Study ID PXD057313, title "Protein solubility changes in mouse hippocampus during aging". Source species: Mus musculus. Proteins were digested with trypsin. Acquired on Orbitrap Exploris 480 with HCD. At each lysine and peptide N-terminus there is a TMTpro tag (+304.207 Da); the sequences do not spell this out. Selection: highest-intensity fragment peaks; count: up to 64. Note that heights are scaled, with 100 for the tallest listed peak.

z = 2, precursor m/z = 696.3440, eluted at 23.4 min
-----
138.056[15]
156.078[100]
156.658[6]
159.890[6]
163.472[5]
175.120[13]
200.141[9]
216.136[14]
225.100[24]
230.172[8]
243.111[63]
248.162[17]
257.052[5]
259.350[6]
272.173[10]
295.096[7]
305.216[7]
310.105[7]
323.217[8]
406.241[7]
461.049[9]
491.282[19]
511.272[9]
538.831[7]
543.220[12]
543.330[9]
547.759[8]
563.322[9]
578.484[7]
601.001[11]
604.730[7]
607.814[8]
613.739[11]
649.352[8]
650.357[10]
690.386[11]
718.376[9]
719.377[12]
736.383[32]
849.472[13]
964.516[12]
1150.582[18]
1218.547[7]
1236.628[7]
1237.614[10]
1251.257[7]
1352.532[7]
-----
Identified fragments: 156.08: y1 +H | 243.11: y2 +S | 543.22: y5 +NGE | 491.28: b2 +GE | 649.35: b4 +AS | 736.38: b5 +S | 849.47: b6 +L | 225.10: y2-H2O | 718.38: b5-H2O | 305.22: whole tag
Shortlist:
1) GEASSLNGESH [0.99]
Modified residues: only the fixed ones
Elemental formula: C50[13C]7H91N15[15N]2O23
Calculated monoisotopic mass: 1390.6649 Da
Precursor error: +6.1 ppm
Intensity explained: 46%
Bond coverage: 6 of 10
Protein: YY1-associated factor 2 (Yaf2, Q99LW6)
Observed mass: 1390.673 Da
Residues the ladder does not order: G1-E2, A3-S4, N7-E9